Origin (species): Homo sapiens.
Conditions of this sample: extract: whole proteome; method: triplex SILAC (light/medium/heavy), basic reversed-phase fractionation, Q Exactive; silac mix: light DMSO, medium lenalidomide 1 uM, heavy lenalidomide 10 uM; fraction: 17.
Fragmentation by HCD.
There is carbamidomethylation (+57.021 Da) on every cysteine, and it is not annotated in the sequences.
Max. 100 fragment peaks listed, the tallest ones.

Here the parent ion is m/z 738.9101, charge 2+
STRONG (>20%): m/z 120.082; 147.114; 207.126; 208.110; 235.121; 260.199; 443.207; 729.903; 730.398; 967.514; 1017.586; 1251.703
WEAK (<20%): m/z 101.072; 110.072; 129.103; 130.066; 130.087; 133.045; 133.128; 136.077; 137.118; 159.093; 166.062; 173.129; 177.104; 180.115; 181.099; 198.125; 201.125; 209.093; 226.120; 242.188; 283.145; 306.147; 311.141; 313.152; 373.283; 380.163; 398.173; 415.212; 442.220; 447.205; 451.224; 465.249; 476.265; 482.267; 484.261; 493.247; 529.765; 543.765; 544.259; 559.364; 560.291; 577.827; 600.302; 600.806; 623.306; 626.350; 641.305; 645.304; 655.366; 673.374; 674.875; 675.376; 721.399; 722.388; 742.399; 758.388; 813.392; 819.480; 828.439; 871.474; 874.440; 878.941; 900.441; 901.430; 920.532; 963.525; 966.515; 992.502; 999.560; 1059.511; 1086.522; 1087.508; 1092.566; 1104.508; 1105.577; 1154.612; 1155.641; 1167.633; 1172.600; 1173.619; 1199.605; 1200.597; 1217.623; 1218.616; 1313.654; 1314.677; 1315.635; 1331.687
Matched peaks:
147.114  y1
260.199  y2
373.283  y3
559.364  y4
819.480  y6
920.532  y7
1017.586  y8
577.827  y9 2+
1251.703  y10
626.350  y10 2+
674.875  y11 2+
226.120  b2
1217.623  b10
129.103  y1-H2O
130.087  y1-NH3
242.188  y2-H2O
999.560  y8-H2O
208.110  b2-H2O
209.093  b2-NH3
306.147  b3-NH3
442.220  b4-H2O
443.207  b4-NH3
641.305  b6-NH3
900.441  b8-H2O
901.430  b8-NH3
1086.522  b9-H2O
1087.508  b9-NH3
543.765  b9-H2O 2+
544.259  b9-NH3 2+
1199.605  b10-H2O
1200.597  b10-NH3
600.302  b10-H2O 2+
600.806  b10-NH3 2+
101.072  a1
198.125  a2
729.903  precursor-H2O 2+
730.398  precursor-NH3 2+
207.126  int(PH-CO)
235.121  int(PH)
447.205  int(PYW)
560.291  int(PYWI)
645.304  int(PTPYW)
673.374  int(PYWIL)
758.388  int(PTPYWI)
110.072  imm H
136.077  imm Y
159.093  imm W
675.376  y11 2+ iso1
1218.616  b10 iso1
Hits: {"QPPHPTPYWILK": "secure, 99%"}
Modified residues: none | Error: +8.9 ppm | Intensity explained: 67% | Protein: Cathepsin W (CTSW, P56202) | Residues: 319-330 | Organism: Homo sapiens | Observed mass: 1475.806 Da